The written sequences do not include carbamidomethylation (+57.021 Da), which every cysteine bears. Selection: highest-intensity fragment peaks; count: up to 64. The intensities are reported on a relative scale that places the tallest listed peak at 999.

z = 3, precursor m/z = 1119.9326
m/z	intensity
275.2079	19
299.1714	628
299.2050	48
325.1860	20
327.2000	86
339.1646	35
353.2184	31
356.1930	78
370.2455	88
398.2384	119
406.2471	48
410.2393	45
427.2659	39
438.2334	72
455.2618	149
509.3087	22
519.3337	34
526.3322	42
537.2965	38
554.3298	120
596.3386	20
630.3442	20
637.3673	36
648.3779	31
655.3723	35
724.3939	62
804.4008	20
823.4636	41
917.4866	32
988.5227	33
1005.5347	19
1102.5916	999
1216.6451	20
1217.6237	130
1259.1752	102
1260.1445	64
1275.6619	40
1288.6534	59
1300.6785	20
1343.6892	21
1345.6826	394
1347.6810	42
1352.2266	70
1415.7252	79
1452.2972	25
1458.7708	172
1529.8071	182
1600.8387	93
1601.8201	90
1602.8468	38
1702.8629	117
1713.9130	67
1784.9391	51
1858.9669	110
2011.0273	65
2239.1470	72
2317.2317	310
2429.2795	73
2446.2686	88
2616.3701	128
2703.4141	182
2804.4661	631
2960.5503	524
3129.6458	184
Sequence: VQAVGVTSVAEPVQHAALAALGADPSGNVELMKK
P(correct): 99%
PTMs: none; Formula: C146H245N41O47S; Calculated mass: 3356.7762 Da; Mass error: -0.1 ppm; Precursor neutral mass: 3356.776 Da
Identified fragments: 1102.5916 -> y10, 2804.4661 -> y28, 299.1714 -> b3, 2960.5503 -> y30, 1345.6826 -> y13, 2317.2317 -> y23, 2703.4141 -> y27, 1529.8071 -> y15, 1458.7708 -> y14, 455.2618 -> b5, 1217.6237 -> y11, 2616.3701 -> y26, 554.3298 -> b6, 398.2384 -> b4, 1259.1752 -> y25^2, 1600.8387 -> y16, 2446.2686 -> y24, 370.2455 -> a4, 327.2000 -> internal-AVGV, 356.1930 -> internal-QAVG, 2429.2795 -> y24-NH3, 2239.1470 -> b24-NH3, 438.2334 -> b5-NH3, 1352.2266 -> y27^2, 1713.9130 -> y17, 724.3939 -> b8-H2O, 1288.6534 -> y12, 1784.9391 -> y18, 406.2471 -> y3, 526.3322 -> a6, 823.4636 -> b9-H2O, 427.2659 -> a5, 537.2965 -> b6-NH3, 637.3673 -> b7-H2O, 655.3723 -> b7, 519.3337 -> y4, 988.5227 -> y9-NH3, 648.3779 -> y5, 1452.2972 -> y29^2, 1343.6892 -> y27-NH3^2, 325.1860 -> internal-PVQ, 1005.5347 -> y9, 275.2079 -> y2

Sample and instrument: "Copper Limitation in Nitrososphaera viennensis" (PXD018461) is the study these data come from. The biological source of the sample is Nitrososphaera viennensis EN76. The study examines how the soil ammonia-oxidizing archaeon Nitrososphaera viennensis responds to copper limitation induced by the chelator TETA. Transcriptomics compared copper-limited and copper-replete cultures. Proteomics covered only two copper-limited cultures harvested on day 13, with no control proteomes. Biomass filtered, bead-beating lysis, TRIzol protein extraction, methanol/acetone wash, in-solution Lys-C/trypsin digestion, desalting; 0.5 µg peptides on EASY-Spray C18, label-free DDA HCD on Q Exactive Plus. Experimental condition: strain: EN76; material: cells; treatment: copper limitation (TETA chelator); time: 13 days; extract: TRIzol protein extract. Digest: trypsin. Acquisition was done on Q Exactive Plus. Charge deconvolution was applied to those fragments whose charge was readable.